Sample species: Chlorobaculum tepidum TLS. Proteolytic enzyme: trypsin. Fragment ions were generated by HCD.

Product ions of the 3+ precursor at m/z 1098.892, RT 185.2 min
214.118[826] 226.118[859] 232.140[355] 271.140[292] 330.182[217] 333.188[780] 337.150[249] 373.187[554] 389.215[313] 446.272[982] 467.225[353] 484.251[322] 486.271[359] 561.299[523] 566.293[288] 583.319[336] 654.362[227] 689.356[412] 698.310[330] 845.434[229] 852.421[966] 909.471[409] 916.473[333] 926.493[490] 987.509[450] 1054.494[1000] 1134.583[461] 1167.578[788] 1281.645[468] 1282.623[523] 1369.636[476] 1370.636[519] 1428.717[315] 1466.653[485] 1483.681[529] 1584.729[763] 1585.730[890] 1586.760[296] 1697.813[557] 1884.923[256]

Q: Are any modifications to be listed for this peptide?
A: Yes: oxidation on W22.

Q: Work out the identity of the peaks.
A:
214.118,b2
226.118,int. PQ
232.140,y2
271.140,int. NVG
333.188,y3
373.187,int. PQF
446.272,y4
467.225,b5-17
484.251,b5
486.271,int. PQFL
561.299,y5
566.293,b6-17
583.319,b6
689.356,y6
852.421,y7
909.471,b9-17
926.493,b9
1054.494,y8
1134.583,b11-17
1167.578,y9
1281.645,b12-17
1369.636,y11
1370.636,y11 isotope
1466.653,y12-17
1483.681,y12
1584.729,y13
1585.730,y13 isotope
1697.813,y14

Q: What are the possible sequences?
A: VNVGNVTLEPQFLSVLTNSDIW[+15.9949]YQDITGR
Est. probability: 90%

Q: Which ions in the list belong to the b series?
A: b2, b5, b6 and b9.

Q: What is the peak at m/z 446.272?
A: That's y4 at m/z 446.272, in other words the last 4 residues (ITGR), charge 1+.

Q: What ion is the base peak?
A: Ion y8 is the peak at m/z 1054.494: the last 8 residues (WYQDITGR), charge 1+.